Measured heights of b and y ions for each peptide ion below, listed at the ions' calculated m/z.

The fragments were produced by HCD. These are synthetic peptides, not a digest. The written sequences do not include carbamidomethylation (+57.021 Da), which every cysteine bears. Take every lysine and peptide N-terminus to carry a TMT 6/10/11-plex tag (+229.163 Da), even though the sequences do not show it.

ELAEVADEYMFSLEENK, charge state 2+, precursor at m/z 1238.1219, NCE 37
359.213 69 b1
376.276 31 y1
472.297 46 b2
490.319 33 y2
543.334 49 b3
619.361 32 y3
672.377 100 b4
748.404 22 y4
771.445 39 b5
842.482 18 b6
861.488 12 y5
948.520 19 y6
957.509 33 b7
1086.552 20 b8
1095.588 12 y7
1226.629 7 y8
1249.615 10 b9
1380.655 5 b10
1389.692 3 y9
1518.735 4 y10
1527.724 2 b11
1633.762 2 y11
1704.799 2 y12

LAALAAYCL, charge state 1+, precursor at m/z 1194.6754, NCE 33
292.133 6 y2
343.254 26 b1
414.291 40 b2
455.196 3 y3
485.328 79 b3
598.413 86 b4
669.450 100 b5
740.487 81 b6
903.550 27 b7
1063.581 10 b8

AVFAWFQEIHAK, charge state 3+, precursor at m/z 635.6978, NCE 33
292.690 76 y3(2+)
301.207 4 b1
349.232 25 y4(2+)
376.276 47 y1
400.276 8 b2
413.753 6 y5(2+)
447.313 89 y2
477.782 9 y6(2+)
547.344 9 b3
551.316 9 y7(2+)
584.372 100 y3
618.381 50 b4
644.356 5 y8(2+)
679.875 2 y9(2+)
697.456 23 y4
729.890 19 b10(2+)
753.409 5 y10(2+)
765.409 10 b11(2+)
802.943 4 y11(2+)
804.461 68 b5
826.498 16 y5
951.529 28 b6
954.557 8 y6
1079.588 7 b7
1101.625 3 y7
1208.630 25 b8
1321.714 10 b9

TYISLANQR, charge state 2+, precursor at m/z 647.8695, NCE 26
175.119 100 y1
331.218 100 b1
688.374 100 y6
878.518 100 b6
964.521 100 y8

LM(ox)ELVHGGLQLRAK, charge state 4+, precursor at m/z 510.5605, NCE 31
343.254 2 b1
376.276 4 y1
403.586 96 y9(3+)
436.608 8 y10(3+)
447.313 5 y2
474.303 9 y11(3+)
479.324 1 y6(2+)
484.775 7 b6(2+)
507.835 12 y7(2+)
513.286 2 b7(2+)
531.643 1 b12(3+)
536.345 100 y8(2+)
541.797 1 b8(2+)
566.329 2 y13(3+)
598.339 2 b9(2+)
604.875 74 y9(2+)
619.332 24 b3
654.409 15 y10(2+)
662.368 2 b10(2+)
710.951 1 y11(2+)
732.416 18 b4
831.485 19 b5